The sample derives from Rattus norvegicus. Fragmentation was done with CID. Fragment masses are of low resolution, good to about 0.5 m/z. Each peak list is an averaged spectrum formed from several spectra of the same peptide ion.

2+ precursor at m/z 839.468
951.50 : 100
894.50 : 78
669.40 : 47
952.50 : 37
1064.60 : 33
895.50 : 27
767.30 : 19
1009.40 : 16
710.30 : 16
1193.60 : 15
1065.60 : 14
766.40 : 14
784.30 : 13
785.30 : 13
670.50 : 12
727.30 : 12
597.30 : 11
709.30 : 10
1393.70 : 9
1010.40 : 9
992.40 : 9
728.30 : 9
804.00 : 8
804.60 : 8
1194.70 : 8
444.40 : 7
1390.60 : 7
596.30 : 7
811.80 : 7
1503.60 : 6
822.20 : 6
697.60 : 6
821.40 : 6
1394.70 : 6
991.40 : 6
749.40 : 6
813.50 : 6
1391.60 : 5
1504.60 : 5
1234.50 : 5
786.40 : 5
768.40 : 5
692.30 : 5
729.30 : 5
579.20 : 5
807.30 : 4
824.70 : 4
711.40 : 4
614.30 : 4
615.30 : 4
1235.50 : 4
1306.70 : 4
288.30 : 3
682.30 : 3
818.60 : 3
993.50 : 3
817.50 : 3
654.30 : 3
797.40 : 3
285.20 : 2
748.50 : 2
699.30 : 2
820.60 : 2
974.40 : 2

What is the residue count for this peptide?
The peptide has 16 residues.

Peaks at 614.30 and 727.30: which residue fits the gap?
The distance between the peaks is 113.00, which fits the residue mass of leucine or isoleucine (L/I), 113.08.

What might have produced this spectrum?
1) NGISLELGPQPQGVLR (prob. 99%)

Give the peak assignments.
285.20: b3
596.30: b6-H2O
597.30: b6-NH3 or y11(2+)
614.30: b6
669.40: y6
670.50: y6 13C
699.30: a7
709.30: b7-H2O
710.30: b7-NH3
711.40: b7-NH3 13C
727.30: b7
766.40: b8-H2O
767.30: b8-NH3
768.40: b8-NH3 13C
784.30: b8
797.40: y7
894.50: y8
895.50: y8 13C
951.50: y9
952.50: y9 13C
991.40: b10-H2O
992.40: b10-NH3
993.50: b10-NH3 13C
1009.40: b10
1010.40: b10 13C
1064.60: y10
1065.60: y10 13C
1193.60: y11
1194.70: y11 13C
1234.50: b12
1235.50: b12 13C
1306.70: y12
1390.60: b14
1391.60: b14 13C
1393.70: y13
1394.70: y13 13C